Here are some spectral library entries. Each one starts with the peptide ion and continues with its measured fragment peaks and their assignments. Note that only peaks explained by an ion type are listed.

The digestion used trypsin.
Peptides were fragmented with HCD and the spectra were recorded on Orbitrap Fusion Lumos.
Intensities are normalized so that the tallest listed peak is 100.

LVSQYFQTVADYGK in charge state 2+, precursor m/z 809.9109
[129.102, 14] y1-H2O
[136.076, 27] Imm-Y
[185.165, 52] a2
[204.134, 15] y2
[213.161, 36] b2
[350.138, 15] int(ADY)
[367.200, 21] y3
[379.164, 19] int(SQY)
[482.227, 17] y4
[553.267, 26] y5
[651.310, 14] y11-H2O^2+
[652.331, 15] y6
[753.381, 37] y7
[864.412, 36] y8-NH3
[881.443, 39] y8
[1028.509, 100] y9
[1191.574, 74] y10
[1319.635, 19] y11
[1406.656, 67] y12
How sure: 0.99

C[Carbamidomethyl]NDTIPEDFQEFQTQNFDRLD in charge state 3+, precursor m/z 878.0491
[120.081, 40] Imm-F
[133.043, 16] a1
[227.103, 13] int(PE)
[247.127, 14] y2
[275.082, 27] b2
[276.134, 20] int(FQ)
[342.130, 23] int(PED)
[390.109, 26] b3
[403.230, 27] y3
[473.147, 83] b4-H2O
[474.128, 18] b4-NH3
[489.203, 16] int(PEDF)
[491.157, 69] b4
[518.260, 39] y4
[576.245, 27] a5
[586.229, 84] b5-H2O
[587.219, 15] b5-NH3
[604.241, 90] b5
[617.259, 54] int(PEDFQ)
[665.333, 30] y5
[746.298, 83] int(PEDFQE)
[761.846, 22] y12-H2O^2+
[779.370, 70] y6
[890.408, 23] y7-NH3
[907.430, 36] y7
[945.347, 23] b8
[1005.952, 27] y16-H2O^2+
[1006.442, 62] y16-NH3^2+
[1008.483, 100] y8
[1014.957, 78] y16^2+
[1119.512, 26] y9-NH3
[1136.553, 52] y9
[1283.605, 52] y10
[1412.644, 35] y11
How sure: 0.99

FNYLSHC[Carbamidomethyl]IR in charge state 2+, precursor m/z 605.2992
[110.071, 32] Imm-H
[120.080, 74] Imm-F
[136.075, 50] Imm-Y
[175.119, 31] y1
[262.119, 55] b2
[425.184, 32] b3
[474.737, 35] y7^2+
[531.762, 33] y8^2+
[585.301, 31] y4
[672.323, 100] y5
[785.414, 69] y6
[948.477, 58] y7
How sure: 0.99

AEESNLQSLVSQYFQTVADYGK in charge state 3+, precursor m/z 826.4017
[120.080, 28] Imm-F
[129.102, 8] y1-H2O
[136.077, 54] Imm-Y
[147.114, 9] y1
[173.092, 16] a2
[173.128, 11] int(SL-CO)
[201.087, 28] b2
[201.123, 19] int(SL)
[204.135, 36] y2
[216.098, 36] int(QS)
[276.134, 18] int(FQ)
[300.191, 16] int(SLV)
[367.199, 30] y3
[379.164, 12] int(SQY)
[482.227, 29] y4
[514.764, 9] y9^2+
[553.266, 51] y5
[627.267, 8] b6-NH3
[644.292, 30] b6
[652.335, 22] y6
[753.381, 75] y7
[755.326, 11] b7-NH3
[772.353, 19] b7
[841.378, 10] b8-H2O
[863.424, 14] y8-H2O
[864.411, 21] y8-NH3
[881.441, 56] y8
[954.455, 22] b9-H2O
[955.437, 12] b9-NH3
[972.460, 31] b9
[1028.510, 100] y9
[1054.513, 16] b10-NH3
[1071.536, 19] b10
[1191.572, 73] y10
[1406.666, 27] y12
How sure: 0.99

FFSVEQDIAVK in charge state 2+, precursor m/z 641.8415
[120.081, 59] Imm-F
[129.102, 13] y1-H2O
[147.113, 14] y1
[207.113, 6] int(FS-CO)
[235.108, 14] int(FS)
[267.150, 54] a2
[295.146, 21] b2
[317.219, 16] y3
[364.169, 7] b3-H2O
[382.178, 8] b3
[430.303, 7] y4
[802.443, 26] y7
[901.497, 20] y8
[988.532, 100] y9
How sure: 0.99